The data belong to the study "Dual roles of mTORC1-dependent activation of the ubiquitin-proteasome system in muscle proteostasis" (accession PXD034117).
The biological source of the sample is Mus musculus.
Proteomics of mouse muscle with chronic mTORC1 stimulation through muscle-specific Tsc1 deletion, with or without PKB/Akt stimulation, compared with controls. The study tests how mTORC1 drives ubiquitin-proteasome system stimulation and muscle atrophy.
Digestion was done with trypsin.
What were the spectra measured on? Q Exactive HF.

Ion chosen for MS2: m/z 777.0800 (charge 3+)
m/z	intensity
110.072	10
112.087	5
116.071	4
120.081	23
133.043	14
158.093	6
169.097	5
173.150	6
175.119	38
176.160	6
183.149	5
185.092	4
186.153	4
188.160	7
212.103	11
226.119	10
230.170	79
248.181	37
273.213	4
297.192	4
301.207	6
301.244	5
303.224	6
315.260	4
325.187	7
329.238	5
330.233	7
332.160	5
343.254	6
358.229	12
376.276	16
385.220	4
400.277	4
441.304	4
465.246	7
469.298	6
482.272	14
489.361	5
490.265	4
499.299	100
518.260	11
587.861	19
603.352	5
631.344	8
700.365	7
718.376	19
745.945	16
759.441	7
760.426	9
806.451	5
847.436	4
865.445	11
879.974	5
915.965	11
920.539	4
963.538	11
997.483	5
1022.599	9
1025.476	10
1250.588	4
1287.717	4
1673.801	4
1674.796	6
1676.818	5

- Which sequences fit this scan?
  [+229.1629]-QC[+57.0215]LSFC[+57.0215]PAGVPIRDPNIR
Probability correct: 99%

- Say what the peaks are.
  * 112.087 = Imm-R-NH3
* 120.081 = Imm-F
* 133.043 = Imm-C(cam)
* 158.093 = y1-NH3
* 169.097 = PA internal
* 175.119 = y1
* 212.103 = PN internal
* 226.119 = PAG internal
* 230.170 = whole tag
* 325.187 = PNI internal
* 330.233 = a1
* 358.229 = b1
* 385.220 = y3-NH3
* 482.272 = y4-NH3
* 490.265 = a2
* 499.299 = y4
* 518.260 = b2
* 603.352 = a3
* 631.344 = b3
* 700.365 = b4-H2O
* 718.376 = b4
* 847.436 = b5-H2O
* 865.445 = b5
* 915.965 = b14^2
* 963.538 = y8-NH3
* 997.483 = a6
* 1025.476 = b6
* 1250.588 = b9
* 1287.717 = y12-NH3